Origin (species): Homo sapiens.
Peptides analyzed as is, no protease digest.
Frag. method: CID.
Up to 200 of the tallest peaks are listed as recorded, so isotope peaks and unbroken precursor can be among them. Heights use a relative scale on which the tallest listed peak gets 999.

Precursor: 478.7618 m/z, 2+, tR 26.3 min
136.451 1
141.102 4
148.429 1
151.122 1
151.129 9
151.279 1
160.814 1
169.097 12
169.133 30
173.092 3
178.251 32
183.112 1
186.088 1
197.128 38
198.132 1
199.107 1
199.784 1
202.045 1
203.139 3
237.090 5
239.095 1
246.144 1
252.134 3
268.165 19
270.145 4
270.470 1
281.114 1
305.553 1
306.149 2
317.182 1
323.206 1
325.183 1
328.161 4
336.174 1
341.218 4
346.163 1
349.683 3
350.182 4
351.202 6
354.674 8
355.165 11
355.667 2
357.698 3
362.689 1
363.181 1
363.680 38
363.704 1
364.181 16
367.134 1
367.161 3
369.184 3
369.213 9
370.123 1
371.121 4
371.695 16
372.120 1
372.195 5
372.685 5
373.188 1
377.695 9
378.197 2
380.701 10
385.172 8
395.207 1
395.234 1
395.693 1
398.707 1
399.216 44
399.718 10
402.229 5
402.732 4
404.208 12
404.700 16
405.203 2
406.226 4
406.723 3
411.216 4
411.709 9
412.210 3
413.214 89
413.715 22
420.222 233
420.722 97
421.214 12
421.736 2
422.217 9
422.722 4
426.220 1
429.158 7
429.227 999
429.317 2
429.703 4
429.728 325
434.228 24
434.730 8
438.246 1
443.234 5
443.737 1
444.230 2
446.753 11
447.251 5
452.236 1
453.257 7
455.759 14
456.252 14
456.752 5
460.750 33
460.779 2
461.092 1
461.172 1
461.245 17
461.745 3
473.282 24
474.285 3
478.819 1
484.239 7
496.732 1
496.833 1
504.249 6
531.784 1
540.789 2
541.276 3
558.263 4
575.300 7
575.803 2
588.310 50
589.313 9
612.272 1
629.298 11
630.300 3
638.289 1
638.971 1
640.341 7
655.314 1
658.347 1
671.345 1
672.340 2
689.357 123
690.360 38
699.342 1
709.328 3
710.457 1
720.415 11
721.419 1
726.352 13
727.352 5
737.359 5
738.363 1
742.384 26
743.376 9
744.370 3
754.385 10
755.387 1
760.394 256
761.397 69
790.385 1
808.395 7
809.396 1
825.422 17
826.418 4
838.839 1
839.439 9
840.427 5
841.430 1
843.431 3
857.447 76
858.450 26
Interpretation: VPATDRNAL, probability 99%
Modifications: none | Precursor mass error: +0.4 ppm | Bond coverage: 8 of 8 | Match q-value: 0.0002 | Source protein: Eukaryotic translation initiation factor 3 subunit E (EIF3E, P60228) | Protein positions: 158-166 | Organism: Homo sapiens | Precursor neutral mass: 955.509 Da | Order not shown by the fragments: none
Peak identities: y8 2+ 429.23, y8 2+ isotope 429.73, y7 760.39, y8-H2O 2+ 420.22, y6 689.36, y8-H2O 2+ isotope 420.72, b8 2+ 413.21, y8 857.45, y7 isotope 761.40, y5 588.31, b2 197.13, y6 isotope 690.36, a2 169.13, y7-H2O 742.38, y8 isotope 858.45, y4 473.28, b8 2+ isotope 413.72, b3 268.17, b8 825.42, b8-NH3 2+ 404.70, y7-H2O 2+ 371.70, y4-NH3 456.25, int PA 169.10, b8-H2O 2+ 404.21, b7 754.39, y7 2+ 380.70, b7 2+ 377.70, b4 369.21, y5 isotope 589.31, y8-H2O 839.44, int PATD 385.17, b5 484.24, b8-NH3 808.40, b6 640.34, b4-H2O 351.20, y8-NH3 840.43, y7-H2O 2+ isotope 372.20, b7-NH3 737.36, int PAT 270.15, int PA-CO 141.10, b8 isotope 826.42, a4 341.22, y4 isotope 474.29, y2 203.14, int PATDR 541.28, b7-NH3 2+ 369.18, int AT 173.09, int PAT-H2O 252.13, b8-NH3 2+ isotope 405.20, b7 2+ isotope 378.20, y6-H2O 671.35, b7 isotope 755.39, b2 isotope 198.13, int PATDRN 655.31, b7-NH3 isotope 738.36, y3 317.18, b8-NH3 isotope 809.40, y8-NH3 isotope 841.43, y6-H2O 2+ 336.17, int NA 186.09